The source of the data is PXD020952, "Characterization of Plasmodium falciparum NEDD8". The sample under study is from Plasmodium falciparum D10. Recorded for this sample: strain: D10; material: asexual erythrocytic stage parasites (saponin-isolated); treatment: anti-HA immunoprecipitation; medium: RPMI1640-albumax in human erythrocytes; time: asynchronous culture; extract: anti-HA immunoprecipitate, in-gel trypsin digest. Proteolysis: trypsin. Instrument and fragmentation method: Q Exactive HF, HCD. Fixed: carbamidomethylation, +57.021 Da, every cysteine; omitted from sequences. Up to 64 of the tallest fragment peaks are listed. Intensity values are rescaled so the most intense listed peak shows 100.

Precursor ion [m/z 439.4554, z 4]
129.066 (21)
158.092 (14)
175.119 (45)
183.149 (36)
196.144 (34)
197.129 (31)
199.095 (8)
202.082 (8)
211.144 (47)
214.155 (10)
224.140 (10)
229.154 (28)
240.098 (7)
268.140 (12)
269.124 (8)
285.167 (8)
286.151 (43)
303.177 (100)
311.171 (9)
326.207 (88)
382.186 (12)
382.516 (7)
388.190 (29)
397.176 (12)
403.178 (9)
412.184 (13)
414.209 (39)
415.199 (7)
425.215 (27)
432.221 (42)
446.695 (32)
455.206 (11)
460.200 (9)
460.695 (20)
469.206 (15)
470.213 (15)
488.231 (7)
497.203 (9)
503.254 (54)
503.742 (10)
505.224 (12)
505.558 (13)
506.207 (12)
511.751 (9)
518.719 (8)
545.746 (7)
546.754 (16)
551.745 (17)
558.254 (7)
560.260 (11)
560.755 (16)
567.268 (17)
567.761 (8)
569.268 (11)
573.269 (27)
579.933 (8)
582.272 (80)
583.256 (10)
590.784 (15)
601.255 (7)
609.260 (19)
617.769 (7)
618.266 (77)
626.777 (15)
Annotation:
158.092 y1-NH3+
175.119 y1+
214.155 a2+
224.140 b2-H2O+
285.167 y2-H2O+
286.151 y2-NH3+
303.177 y2+
311.171 b3-H2O+
414.209 y3-H2O+
415.199 y3-NH3+
425.215 b4-H2O+
432.221 y3+
503.254 y4+
Best match: QISNLQQSISDAEQR and a calcium ion in place of two protons (+37.947 Da), position not fixed by the fragments
ID confidence: 0.40
Runners-up: none found
Measured neutral mass: 1753.792 Da